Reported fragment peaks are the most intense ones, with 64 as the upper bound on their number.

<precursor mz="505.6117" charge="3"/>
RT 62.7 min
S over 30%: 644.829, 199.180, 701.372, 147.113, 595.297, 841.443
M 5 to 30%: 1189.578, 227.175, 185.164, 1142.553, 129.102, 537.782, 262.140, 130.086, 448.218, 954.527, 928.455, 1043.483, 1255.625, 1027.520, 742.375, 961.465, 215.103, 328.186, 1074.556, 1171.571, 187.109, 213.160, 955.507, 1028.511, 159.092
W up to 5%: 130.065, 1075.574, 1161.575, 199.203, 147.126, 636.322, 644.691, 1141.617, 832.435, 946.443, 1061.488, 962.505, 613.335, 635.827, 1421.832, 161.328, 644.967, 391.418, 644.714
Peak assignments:
- y1, 147.113
- y2, 262.140
- y3, 448.218
- y6, 832.435
- y7, 961.465
- y8, 1074.556
- y8(2+), 537.782
- y9, 1189.578
- y9(2+), 595.297
- y10(2+), 644.829
- y11(2+), 701.372
- b2, 227.175
- y1-H2O, 129.102
- y1-NH3, 130.086
- y9-H2O, 1171.571
- y10-H2O(2+), 635.827
- y10-NH3(2+), 636.322
- a2, 199.180
- internal LV-CO, 185.164
- internal VD-CO, 187.109
- internal LV, 213.160
- internal VD, 215.103
- internal LVD, 328.186
- W immonium, 159.092
Rank 1: ILVDLERLDWDK
Probability: 99%
Modified residues: none
Chemical formula: C69H111N17O21
Theoretical neutral mass: 1513.8140 Da
Mass error: -0.5 ppm
Matched intensity: 74%
Source protein: Glycogen phosphorylase, muscle form (Pygm, Q9WUB3)
Residues: 353-364
Neutral mass: 1513.813 Da
Residues the ladder does not order: R7-D9

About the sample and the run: Species listed for the study: Homo sapiens and Mus musculus. Recorded for this sample: strain: C57BL/6; material: cerebellum; genotype: Sacs knockout; extract: whole tissue lysate (8 M urea); method: Orbitrap Exploris 480. Proteolysis was carried out with trypsin. For these spectra the fragmentation method was HCD.